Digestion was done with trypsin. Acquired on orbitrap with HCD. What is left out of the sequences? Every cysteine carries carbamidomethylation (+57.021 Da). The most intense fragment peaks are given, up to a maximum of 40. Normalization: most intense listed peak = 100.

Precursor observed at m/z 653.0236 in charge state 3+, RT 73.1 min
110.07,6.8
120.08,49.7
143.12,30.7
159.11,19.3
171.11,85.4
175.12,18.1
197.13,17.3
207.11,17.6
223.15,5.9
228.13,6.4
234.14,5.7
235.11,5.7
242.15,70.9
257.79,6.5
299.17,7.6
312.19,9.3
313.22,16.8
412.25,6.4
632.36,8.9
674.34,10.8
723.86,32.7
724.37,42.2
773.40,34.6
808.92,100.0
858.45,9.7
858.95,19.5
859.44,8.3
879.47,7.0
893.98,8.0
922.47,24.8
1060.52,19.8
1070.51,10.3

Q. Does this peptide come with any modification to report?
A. Nope.

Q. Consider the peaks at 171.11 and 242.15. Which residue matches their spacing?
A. Observed difference: 71.04. Matching residue: alanine (A). Residue mass: 71.04.

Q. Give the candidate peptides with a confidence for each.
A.
1. LGAVAVVMRPDTDLSASVR [confident, 99%]

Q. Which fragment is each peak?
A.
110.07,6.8 none
120.08,49.7 none
143.12,30.7 a_2
159.11,19.3 none
171.11,85.4 b_2
175.12,18.1 y_1
197.13,17.3 none
207.11,17.6 none
223.15,5.9 none
228.13,6.4 int. GAV
234.14,5.7 none
235.11,5.7 none
242.15,70.9 b_3
257.79,6.5 none
299.17,7.6 int. GAVA
312.19,9.3 none
313.22,16.8 none
412.25,6.4 b_5
632.36,8.9 y_6
674.34,10.8 y_12++
723.86,32.7 y_13++
724.37,42.2 y_13++ 13C
773.40,34.6 y_14++
808.92,100.0 y_15++
858.45,9.7 y_16++
858.95,19.5 y_16++ 13C
859.44,8.3 none
879.47,7.0 none
893.98,8.0 y_17++
922.47,24.8 none
1060.52,19.8 y_10
1070.51,10.3 none

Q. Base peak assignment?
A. m/z 808.92 is labelled y_15++, which refers to the last 15 residues (AVVMRPDTDLSASVR), charge 2+.

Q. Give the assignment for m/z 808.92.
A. m/z 808.92 is due to y_15++, that is, the last 15 residues (AVVMRPDTDLSASVR), charge 2+.

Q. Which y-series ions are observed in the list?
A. y1, y6, y10, y12, y13, y14, y15, y16 and y17.

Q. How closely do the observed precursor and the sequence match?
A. The calculated m/z is 653.0227, so the error is +1.4 ppm.